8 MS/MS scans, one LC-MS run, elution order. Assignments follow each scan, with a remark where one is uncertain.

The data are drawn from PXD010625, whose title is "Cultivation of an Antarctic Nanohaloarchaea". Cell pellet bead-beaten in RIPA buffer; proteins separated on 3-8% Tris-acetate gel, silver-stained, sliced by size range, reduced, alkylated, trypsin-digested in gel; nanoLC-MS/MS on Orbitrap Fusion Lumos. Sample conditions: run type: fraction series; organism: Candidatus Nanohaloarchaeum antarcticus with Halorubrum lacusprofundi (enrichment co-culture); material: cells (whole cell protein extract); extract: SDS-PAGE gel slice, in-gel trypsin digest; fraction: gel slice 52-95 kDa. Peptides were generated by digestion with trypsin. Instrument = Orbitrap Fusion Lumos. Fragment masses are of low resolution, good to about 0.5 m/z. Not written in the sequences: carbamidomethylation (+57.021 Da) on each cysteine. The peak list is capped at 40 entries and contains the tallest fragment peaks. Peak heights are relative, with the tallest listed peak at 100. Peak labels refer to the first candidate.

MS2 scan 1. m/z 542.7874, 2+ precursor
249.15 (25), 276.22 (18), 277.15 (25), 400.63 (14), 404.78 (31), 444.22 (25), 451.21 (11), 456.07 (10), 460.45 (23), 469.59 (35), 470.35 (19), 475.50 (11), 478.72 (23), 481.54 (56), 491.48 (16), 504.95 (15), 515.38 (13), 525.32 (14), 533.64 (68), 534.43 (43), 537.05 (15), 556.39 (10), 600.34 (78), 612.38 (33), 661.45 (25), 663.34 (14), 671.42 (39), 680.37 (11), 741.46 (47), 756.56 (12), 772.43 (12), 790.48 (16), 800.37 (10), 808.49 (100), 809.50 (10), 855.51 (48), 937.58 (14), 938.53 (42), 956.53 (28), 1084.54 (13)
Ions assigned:
276.22 y2 +EK
661.45 y5 +KKE
808.49 y6 +F
404.78 y6^2
937.58 y7 +E
469.59 y7^2
277.15 b2 +FE
680.37 b5 +FKK
809.50 b6 +E
938.53 b7 +E
515.38 y4-H2O
790.48 y6-H2O
460.45 y7-H2O^2
663.34 b5-NH3
249.15 a2
533.64 parent-H2O^2
Assignment: FEFKKEEK - 99%
PTMs: none
Matched intensity: 44%

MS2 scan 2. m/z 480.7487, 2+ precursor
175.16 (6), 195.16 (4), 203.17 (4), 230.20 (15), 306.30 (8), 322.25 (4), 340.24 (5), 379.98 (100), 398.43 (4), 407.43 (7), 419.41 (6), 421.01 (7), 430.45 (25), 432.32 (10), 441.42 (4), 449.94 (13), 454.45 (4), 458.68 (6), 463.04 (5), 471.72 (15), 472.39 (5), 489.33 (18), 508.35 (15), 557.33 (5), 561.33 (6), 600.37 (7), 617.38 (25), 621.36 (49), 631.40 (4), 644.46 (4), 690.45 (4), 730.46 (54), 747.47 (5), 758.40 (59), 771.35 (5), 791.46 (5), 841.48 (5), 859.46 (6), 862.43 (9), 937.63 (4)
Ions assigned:
508.35 y4
621.36 y5 +L
758.40 y6 +H
379.98 y6^2
859.46 y7 +T
430.45 y7^2
203.17 b2 +TT
340.24 b3 +H
841.48 y7-H2O
322.25 b3-H2O
175.16 a2
471.72 parent-H2O^2
Assignment: TTHLREGF - 90%
PTMs: none
Matched intensity: 54%

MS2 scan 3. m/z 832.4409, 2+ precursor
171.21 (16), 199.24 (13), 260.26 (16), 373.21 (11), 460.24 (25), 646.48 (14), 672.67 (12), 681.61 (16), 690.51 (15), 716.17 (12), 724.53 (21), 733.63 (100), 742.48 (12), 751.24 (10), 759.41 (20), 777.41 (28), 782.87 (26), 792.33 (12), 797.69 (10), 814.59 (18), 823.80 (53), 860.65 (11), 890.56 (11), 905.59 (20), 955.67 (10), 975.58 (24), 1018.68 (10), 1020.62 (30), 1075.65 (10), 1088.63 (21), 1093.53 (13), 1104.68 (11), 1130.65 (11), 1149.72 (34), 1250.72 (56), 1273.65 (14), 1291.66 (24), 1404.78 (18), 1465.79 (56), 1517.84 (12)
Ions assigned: none
Assignment: no reliable match

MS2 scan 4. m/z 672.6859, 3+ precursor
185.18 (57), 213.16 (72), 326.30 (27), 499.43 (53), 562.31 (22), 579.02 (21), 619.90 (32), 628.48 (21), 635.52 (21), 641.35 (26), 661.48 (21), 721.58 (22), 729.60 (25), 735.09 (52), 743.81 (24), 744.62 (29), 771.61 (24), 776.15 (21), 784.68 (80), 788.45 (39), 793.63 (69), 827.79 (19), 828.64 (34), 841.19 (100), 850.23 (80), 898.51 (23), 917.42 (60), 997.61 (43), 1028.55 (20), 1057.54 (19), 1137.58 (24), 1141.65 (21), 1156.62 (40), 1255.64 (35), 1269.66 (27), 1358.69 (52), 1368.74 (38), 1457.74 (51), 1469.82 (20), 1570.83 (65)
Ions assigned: none
Assignment: no peptide assigned

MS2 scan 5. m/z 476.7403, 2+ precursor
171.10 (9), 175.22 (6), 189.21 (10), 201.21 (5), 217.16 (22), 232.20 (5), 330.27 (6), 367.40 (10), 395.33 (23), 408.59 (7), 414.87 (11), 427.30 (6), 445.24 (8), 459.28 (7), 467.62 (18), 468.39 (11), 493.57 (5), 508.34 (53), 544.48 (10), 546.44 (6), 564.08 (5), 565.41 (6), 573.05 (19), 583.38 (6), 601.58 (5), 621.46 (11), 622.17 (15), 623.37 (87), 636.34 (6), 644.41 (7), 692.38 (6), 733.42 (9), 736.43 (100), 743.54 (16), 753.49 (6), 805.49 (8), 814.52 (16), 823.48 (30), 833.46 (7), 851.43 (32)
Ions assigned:
175.22 y1 +R
232.20 y2 +G
395.33 y3 +Y
508.34 y4 +L
623.37 y5 +D
736.43 y6 +L
851.43 y7 +D
217.16 b2 +TD
330.27 b3 +L
445.24 b4 +D
833.46 y7-H2O
427.30 b4-H2O
189.21 a2
467.62 parent-H2O^2
Assignment: TDLDLYGR - 99%
PTMs: none
Matched intensity: 60%

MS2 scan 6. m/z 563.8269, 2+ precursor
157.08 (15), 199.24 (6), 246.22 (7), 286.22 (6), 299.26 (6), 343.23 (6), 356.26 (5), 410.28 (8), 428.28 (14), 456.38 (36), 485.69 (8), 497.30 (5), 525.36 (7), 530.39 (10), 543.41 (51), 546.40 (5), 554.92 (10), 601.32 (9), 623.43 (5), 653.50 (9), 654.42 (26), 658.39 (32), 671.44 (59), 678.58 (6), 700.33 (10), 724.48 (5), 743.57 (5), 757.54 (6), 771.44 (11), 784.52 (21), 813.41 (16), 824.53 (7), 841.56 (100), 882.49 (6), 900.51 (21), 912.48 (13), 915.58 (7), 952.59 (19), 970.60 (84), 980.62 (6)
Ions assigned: none
Assignment: no confident match

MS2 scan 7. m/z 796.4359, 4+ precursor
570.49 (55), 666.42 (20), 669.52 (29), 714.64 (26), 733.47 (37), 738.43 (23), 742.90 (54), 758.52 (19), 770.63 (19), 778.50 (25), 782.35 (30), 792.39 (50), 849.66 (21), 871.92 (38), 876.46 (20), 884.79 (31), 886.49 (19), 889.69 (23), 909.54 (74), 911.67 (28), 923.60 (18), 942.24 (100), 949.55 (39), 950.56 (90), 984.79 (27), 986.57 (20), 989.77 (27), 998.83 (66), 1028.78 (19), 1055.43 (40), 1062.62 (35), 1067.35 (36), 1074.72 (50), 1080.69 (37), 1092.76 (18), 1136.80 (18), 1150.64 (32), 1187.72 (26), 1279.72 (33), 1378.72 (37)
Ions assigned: none
Assignment: none found

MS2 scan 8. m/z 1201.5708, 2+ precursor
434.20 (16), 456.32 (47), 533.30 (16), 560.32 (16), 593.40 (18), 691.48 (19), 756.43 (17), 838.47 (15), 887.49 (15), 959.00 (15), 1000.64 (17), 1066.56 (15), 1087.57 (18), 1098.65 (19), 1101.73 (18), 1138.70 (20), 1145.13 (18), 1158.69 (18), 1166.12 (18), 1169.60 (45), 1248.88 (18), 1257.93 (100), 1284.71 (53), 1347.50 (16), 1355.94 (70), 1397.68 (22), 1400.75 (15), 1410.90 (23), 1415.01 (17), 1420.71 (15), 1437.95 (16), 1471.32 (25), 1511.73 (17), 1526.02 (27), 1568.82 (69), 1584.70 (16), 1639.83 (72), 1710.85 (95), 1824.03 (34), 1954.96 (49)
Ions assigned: none
Assignment: unassigned